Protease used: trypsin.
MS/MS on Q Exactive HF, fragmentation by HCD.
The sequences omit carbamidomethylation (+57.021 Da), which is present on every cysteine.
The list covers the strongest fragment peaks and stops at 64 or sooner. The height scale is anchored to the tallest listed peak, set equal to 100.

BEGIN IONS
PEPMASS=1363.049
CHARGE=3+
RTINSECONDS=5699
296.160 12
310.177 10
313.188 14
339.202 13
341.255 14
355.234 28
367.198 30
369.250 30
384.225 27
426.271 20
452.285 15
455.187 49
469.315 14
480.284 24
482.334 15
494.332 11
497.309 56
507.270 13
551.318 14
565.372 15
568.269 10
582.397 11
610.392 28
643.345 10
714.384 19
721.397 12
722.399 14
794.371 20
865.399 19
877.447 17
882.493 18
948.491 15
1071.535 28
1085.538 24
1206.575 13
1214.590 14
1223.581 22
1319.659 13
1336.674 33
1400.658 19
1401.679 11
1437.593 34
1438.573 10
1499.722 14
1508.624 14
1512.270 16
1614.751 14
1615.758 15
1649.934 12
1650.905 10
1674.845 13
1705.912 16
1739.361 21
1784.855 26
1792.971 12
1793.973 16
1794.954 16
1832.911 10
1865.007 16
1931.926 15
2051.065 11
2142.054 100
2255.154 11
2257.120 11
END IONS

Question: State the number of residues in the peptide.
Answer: 36 amino acid residues.

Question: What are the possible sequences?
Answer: LQLAALPNQDPLEASTGLIPLFGIDVWEHAYYLQYK [0.99]

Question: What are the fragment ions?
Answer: y2 310.177, QLA internal 313.188, b3 355.234, LAAL internal 369.250, QLAA internal 384.225, b4 426.271, PNQD internal 455.187, a5 469.315, b5-NH3 480.284, b5 497.309, y4 551.318, a6 582.397, b6 610.392, PLFGID internal 643.345, y5 714.384, y6 877.447, y7 948.491, y17++ 1071.535, y8 1085.538, y9 1214.590, y10 1400.658, y11 1499.722, y26++ 1512.270, y12 1614.751, y12 iso1 1615.758, y30++ 1739.361, y14 1784.855, y15 1931.926, y17 2142.054, y18 2255.154